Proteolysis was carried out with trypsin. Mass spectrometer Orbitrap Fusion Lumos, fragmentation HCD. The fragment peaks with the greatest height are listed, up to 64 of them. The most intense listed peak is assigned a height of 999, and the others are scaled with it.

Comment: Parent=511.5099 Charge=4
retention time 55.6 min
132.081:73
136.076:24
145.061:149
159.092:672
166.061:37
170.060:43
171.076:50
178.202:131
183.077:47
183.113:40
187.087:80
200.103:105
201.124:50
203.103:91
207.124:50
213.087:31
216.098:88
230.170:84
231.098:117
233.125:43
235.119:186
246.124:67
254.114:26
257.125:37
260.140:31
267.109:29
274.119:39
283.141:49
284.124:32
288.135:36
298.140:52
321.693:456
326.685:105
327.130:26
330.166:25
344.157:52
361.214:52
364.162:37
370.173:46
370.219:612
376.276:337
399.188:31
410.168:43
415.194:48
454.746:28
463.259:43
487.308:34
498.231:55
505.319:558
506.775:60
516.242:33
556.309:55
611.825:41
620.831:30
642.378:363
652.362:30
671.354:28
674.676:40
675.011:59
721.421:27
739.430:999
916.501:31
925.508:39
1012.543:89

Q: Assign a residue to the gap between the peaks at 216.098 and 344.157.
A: Measured gap 128.059 versus residue mass 128.059: a match to glutamine (Q).

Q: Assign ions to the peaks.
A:
  376.276 y(1)
  505.319 y(2)
  642.378 y(3)
  321.693 y(3) 2+
  739.430 y(4)
  370.219 y(4) 2+
  925.508 y(5)
  463.259 y(5) 2+
  1012.543 y(6)
  506.775 y(6) 2+
  556.309 y(7) 2+
  620.831 y(8) 2+
  671.354 y(9) 2+
  145.061 b(2)
  216.098 b(3)
  344.157 b(4)
  415.194 b(5)
  516.242 b(6)
  487.308 y(2)-H2O
  721.421 y(4)-H2O
  361.214 y(4)-H2O 2+
  454.746 y(5)-NH3 2+
  611.825 y(8)-H2O 2+
  327.130 b(4)-NH3
  498.231 b(6)-H2O
  200.103 internal-AQ
  203.103 internal-TE-CO
  207.124 internal-PH-CO
  213.087 internal-TE-H2O
  231.098 internal-TE
  235.119 internal-PH
  246.124 internal-SW-CO
  257.125 internal-GAQ
  260.140 internal-TW-CO
  267.109 internal-HE
  274.119 internal-SW
  288.135 internal-TW
  330.166 internal-TEV
  364.162 internal-PHE
  159.092 imm W
  230.170 tag ion

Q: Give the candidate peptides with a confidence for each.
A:
- SGAQATWTEVSWPHEK(+229.16) | 0.99

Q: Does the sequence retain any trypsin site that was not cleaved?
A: The peptide contains none.

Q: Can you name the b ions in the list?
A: b2, b3, b4, b5 and b6.